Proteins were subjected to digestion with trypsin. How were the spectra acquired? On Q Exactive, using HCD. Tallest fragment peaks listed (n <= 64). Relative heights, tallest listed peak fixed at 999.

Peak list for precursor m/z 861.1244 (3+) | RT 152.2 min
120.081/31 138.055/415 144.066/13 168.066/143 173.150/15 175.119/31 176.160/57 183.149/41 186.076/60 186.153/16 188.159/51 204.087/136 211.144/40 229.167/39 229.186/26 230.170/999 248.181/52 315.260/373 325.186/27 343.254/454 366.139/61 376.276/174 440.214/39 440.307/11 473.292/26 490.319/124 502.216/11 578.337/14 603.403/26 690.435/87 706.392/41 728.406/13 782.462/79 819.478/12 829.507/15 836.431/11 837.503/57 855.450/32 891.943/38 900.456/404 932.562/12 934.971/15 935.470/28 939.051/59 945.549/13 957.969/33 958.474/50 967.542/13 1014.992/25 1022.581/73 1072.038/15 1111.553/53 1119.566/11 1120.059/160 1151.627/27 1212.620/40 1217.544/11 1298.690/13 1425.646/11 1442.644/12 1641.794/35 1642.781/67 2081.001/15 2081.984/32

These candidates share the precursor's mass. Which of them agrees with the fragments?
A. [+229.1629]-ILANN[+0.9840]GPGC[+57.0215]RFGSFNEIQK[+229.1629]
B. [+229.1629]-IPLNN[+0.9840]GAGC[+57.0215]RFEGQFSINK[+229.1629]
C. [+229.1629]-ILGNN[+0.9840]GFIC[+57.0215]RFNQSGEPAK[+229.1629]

B, that is, [+229.1629]-IPLNN[+0.9840]GAGC[+57.0215]RFEGQFSINK[+229.1629].

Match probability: 99%
Ion assignments: 120.08 is F immonium; 183.15 is int. PL-CO; 211.14 is int. PL; 230.17 is whole tag; 315.26 is a1; 325.19 is int. PLN; 343.25 is b1; 376.28 is y1; 440.21 is int. PLNN[+0.9840]; 440.31 is b2; 473.29 is y2-NH3; 490.32 is y2; 603.40 is y3; 690.44 is y4; 782.46 is b5; 836.43 is y12²⁺; 837.50 is y5; 855.45 is precursor-NH3³⁺; 891.94 is y14-NH3²⁺; 900.46 is y14²⁺; 957.97 is y15²⁺; 958.47 is y15²⁺ M+1; 967.54 is b8; 1014.99 is y16²⁺; 1022.58 is y7; 1111.55 is y18-NH3²⁺; 1120.06 is y18²⁺; 1151.63 is y8; 1298.69 is y9